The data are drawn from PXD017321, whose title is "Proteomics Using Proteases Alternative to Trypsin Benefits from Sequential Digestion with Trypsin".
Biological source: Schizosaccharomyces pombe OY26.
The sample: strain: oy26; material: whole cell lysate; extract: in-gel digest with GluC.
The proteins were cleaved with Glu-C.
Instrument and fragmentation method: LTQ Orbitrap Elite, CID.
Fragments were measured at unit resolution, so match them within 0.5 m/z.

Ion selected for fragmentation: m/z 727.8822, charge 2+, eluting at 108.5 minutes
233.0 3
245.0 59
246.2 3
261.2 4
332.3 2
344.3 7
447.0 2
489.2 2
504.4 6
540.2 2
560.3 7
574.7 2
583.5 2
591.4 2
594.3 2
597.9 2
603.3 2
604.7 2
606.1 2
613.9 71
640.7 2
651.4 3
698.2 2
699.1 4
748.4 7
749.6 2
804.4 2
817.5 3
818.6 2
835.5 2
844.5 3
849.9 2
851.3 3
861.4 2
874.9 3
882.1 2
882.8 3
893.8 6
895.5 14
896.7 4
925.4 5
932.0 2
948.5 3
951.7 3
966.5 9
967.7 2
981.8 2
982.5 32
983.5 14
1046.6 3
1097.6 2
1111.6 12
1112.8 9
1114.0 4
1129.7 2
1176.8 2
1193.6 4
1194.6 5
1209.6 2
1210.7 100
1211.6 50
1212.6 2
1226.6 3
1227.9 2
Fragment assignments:
| m/z | ion |
|---|---|
| 245.0 | y2 |
| 344.3 | y3 |
| 748.4 | y6 |
| 895.5 | y7 |
| 966.5 | y8 |
| 1129.7 | y9 |
| 1226.6 | y10 |
| 613.9 | y10(2+) |
| 560.3 | b5 |
| 835.5 | b7 |
| 1111.6 | b9 |
| 1210.7 | b10 |
| 1209.6 | y10-NH3 |
| 817.5 | b7-H2O |
| 1193.6 | b10-NH3 |
| 896.7 | y7 M+1 |
| 967.7 | y8 M+1 |
| 1211.6 | b10 M+1 |
Proposed peptides:
- LDPYAFKLYVPE (confident, 99%)
PTMs: none; Elemental formula: C72H103N13O19; Calculated monoisotopic mass: 1453.7493 Da; Error: +0.4 ppm; Bonds covered: 8 of 11; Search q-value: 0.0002; Taxon: Schizosaccharomyces pombe; Measured neutral mass: 1453.750 Da